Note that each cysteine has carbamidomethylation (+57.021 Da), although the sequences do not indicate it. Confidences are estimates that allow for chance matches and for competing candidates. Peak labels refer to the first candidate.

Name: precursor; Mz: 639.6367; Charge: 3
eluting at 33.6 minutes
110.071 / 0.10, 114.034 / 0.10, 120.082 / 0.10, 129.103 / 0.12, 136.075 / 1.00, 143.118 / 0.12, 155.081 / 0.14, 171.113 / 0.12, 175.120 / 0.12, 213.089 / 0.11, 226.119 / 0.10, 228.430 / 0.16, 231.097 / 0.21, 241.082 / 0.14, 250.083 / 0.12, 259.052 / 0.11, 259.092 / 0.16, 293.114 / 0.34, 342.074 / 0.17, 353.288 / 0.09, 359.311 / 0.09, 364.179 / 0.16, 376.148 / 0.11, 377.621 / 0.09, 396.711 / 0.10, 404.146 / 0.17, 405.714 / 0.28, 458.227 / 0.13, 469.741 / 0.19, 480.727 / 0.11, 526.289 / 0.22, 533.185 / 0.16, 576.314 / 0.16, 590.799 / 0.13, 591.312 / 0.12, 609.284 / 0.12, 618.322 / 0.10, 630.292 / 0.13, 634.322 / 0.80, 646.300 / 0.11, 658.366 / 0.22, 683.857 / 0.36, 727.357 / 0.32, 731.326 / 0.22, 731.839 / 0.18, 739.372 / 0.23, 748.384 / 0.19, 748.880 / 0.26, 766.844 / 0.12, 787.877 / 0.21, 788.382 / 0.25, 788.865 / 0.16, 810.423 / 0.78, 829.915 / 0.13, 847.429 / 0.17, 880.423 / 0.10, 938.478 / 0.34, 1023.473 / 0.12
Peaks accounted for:
- imm H, 110.071
- imm Y, 136.075
- internal LG-28, 143.118
- internal LG, 171.113
- y1, 175.120
- internal GAP, 226.119
- a2, 231.097
- b2-18, 241.082
- b2, 259.092
- internal EY, 293.114
- y8-18(2+), 396.711
- b3-18, 404.146
- y8(2+), 405.714
- y10(2+), 469.741
- y11(2+), 526.289
- b4-18, 533.185
- y6, 576.314
- y12(2+), 590.799
- y13(2+), 634.322
- y14(2+), 683.857
- y15-18(2+), 739.372
- y15(2+), 748.384
- y15(2+) iso1, 748.880
- y8, 810.423
- y16(2+), 829.915
- y10, 938.478
Interpretation: EEYEVSELGAPHGSASVR [confident, 99%]
Theoretical neutral mass: 1915.8912 Da
Error: -1.5 ppm
Matched intensity: 60%
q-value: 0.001

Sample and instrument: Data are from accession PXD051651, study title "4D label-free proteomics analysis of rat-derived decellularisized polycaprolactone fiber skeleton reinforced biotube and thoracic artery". Sample from Rattus norvegicus. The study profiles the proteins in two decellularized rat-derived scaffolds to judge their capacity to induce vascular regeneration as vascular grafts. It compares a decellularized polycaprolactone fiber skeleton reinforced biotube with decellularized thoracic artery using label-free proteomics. Enzymatic digestion was performed using trypsin. Instrument: Orbitrap Fusion; fragmentation: HCD.